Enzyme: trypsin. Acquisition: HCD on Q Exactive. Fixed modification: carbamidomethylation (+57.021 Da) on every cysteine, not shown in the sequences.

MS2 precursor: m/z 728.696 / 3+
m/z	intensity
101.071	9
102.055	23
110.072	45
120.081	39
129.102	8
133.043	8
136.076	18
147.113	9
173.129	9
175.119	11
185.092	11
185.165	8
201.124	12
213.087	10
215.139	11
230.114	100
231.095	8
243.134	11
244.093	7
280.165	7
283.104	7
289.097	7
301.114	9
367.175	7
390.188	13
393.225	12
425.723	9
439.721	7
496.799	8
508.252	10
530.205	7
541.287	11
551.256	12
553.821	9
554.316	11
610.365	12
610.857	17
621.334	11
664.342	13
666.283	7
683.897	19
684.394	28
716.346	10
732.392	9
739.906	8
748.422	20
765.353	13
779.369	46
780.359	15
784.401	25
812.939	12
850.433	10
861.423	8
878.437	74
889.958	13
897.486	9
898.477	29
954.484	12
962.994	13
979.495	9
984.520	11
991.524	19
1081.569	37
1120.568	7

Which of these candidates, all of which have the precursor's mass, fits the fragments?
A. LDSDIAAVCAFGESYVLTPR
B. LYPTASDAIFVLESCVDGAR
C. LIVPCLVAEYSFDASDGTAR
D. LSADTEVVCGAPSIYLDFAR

The peptide is LSADTEVVCGAPSIYLDFAR (D). Matching b and y ions: 2 for A, 1 for B, 1 for C and 11 for D.

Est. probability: 0.99
Explained peaks: 102.055 is imm(E), 120.081 is imm(F), 133.043 is imm(C(cam)), 136.076 is imm(Y), 173.129 is a2, 175.119 is y1, 201.124 is b2, 289.097 is internal CGA, 393.225 is y3, 508.252 is y4, 541.287 is y9++, 621.334 is y5, 716.346 is b7, 784.401 is y6, 897.486 is y7, 984.520 is y8, 1081.569 is y9